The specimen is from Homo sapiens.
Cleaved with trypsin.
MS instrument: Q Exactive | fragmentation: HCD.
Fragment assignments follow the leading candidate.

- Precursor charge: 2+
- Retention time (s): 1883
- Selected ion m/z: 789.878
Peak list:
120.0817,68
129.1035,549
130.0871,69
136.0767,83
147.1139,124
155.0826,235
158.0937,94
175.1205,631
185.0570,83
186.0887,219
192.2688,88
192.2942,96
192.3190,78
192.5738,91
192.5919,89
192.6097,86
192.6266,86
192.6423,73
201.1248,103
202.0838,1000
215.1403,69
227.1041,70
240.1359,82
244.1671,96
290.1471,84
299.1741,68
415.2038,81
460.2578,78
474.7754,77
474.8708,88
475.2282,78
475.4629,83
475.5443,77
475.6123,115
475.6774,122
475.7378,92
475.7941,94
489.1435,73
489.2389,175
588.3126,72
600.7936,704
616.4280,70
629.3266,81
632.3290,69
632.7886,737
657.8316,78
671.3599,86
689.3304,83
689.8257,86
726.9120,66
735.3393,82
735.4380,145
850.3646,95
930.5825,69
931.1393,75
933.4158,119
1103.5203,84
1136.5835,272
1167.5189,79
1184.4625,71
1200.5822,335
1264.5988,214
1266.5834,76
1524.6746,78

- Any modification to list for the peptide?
  Yes (oxidation on M7 and oxidation on M9).

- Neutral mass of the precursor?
  Neutral mass: 1577.741 Da; formula: (m/z − 1.00728) × 2.

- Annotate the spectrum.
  [(202.0838, "b(2)"), (632.7886, "y(11)++"), (600.7936, "y(11)-CH4SO++"), (175.1205, "y(1)"), (933.4158, "y(8)-CH4SO"), (850.3646, "y(7)"), (158.0937, "y(1)-NH3"), (689.8257, "y(12)++ iso1"), (290.1471, "y(2)"), (1103.5203, "y(10)-CH4SO"), (689.3304, "y(12)++"), (185.0570, "b(2)-NH3"), (735.3393, "y(6)"), (415.2038, "int(PGLM[+15.9949])"), (1167.5189, "y(10)"), (460.2578, "y(4)"), (588.3126, "y(5)"), (299.1741, "int(QAV)")]

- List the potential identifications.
  SNLPGLM[+15.9949]DM[+15.9949]QAVDR
Est. probability: 0.99

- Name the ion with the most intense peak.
  For m/z 202.0838, the assignment is b(2): the first 2 residues (SN), charge 1+.

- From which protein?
  Low-density lipoprotein receptor-related protein 4 (LRP4, O75096), residues 1291 to 1304.

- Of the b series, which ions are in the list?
  b2.